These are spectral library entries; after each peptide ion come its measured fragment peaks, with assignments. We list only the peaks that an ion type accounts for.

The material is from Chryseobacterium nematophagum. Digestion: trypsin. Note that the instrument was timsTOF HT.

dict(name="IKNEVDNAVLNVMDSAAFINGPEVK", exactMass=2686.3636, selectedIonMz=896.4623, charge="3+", mzs=[472.277, 529.301, 584.340, 643.346, 756.424, 884.452, 903.495, 974.531, 983.516, 1045.570, 1096.599, 1132.604, 1193.623, 1210.647, 1229.608, 1247.622, 1281.721, 1309.715, 1624.800, 1642.818, 1695.835, 1713.860, 1784.883, 1931.951], intensities=[12, 38, 13, 54, 33, 22, 78, 100, 47, 21, 23, 30, 11, 54, 12, 32, 14, 67, 13, 21, 47, 17, 36, 25], label=["y4", "y5", "b5", "y6", "y7", "b8", "y8", "y9", "b9", "y10", "b10", "y11", "b11-NH3", "b11", "y12-H2O", "y12", "a12", "b12", "b15-H2O", "b15", "b16-H2O", "b16", "b17", "b18"])
Confidence in the match: very high, 99%

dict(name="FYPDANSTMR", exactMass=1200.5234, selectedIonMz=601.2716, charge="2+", mzs=[283.143, 437.200, 494.243, 608.283, 679.322, 794.348, 874.375, 891.400, 1054.466], intensities=[5, 2, 3, 4, 20, 23, 4, 100, 5], label=["a2", "y8-H2O++", "y4", "y5", "y6", "y7", "y8-NH3", "y8", "y9"])
Confidence in the match: very high, 99%